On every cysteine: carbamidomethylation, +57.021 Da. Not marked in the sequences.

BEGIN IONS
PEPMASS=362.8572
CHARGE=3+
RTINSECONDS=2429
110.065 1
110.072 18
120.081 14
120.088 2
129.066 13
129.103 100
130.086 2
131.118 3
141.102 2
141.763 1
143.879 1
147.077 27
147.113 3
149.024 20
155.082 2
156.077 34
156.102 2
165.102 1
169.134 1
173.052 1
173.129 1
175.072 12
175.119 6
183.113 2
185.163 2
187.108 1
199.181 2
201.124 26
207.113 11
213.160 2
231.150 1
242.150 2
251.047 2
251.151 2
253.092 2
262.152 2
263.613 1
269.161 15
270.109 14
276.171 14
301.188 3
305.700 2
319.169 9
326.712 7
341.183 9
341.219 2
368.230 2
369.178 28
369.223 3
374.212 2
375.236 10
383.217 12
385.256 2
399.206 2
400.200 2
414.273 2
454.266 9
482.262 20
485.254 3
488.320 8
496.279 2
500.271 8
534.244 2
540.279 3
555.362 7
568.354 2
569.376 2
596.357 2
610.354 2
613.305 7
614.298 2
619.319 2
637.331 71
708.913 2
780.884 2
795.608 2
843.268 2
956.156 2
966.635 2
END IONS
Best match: SSFKPGDVIH
Chance of being right: 99%
Close rivals: none
Calculated monoisotopic mass: 1085.5506 Da
Error: -0.7 ppm
Bonds covered: 8 of 9
Organism: Homo sapiens
Observed mass: 1085.550 Da
Order not fixed by the main ion series: G6-D7
Fragment annotation:
- 110.072: immonium H
- 120.081: immonium F
- 147.077: a2
- 156.077: y1
- 175.072: b2
- 251.151: y2-H2O
- 269.161: y2
- 270.109: PGD internal
- 319.169: y6++
- 368.230: y3
- 369.178: PGDV internal
- 374.212: y7-H2O++
- 383.217: y7++
- 482.262: PGDVI internal
- 500.271: y9++
- 540.279: y5
- 619.319: y6-H2O
- 637.331: y6

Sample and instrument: Biological source: Homo sapiens. The technique used to fragment the peptides was HCD.